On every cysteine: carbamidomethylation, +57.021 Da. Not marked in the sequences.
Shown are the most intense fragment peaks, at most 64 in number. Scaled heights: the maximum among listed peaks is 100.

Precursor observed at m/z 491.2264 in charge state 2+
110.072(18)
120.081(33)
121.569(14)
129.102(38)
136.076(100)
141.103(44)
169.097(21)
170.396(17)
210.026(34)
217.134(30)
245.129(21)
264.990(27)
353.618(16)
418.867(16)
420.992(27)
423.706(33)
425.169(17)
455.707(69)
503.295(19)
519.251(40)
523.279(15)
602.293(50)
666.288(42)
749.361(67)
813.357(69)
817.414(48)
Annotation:
- y4, 519.251
- y5, 666.288
- y6, 813.357
- y7(2+), 455.707
- b2, 169.097
- y5-CH4SO, 602.293
- y6-CH4SO, 749.361
- y7-CH4SO(2+), 423.706
- a2, 141.103
- F immonium, 120.081
ID: APFM[+15.9949]SQER
Probability correct: 99%
Monoisotopic mass: 980.4386 Da; Intensity explained: 51%

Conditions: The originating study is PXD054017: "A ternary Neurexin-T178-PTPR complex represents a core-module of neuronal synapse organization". The study's record names Mus musculus and Rattus norvegicus. Sample details: genotype: T178B knockdown (shRNA); treatment: affinity purification with anti-PTPRS; method: Q Exactive HF-X, HCD top25. Enzymatic digestion was performed using trypsin.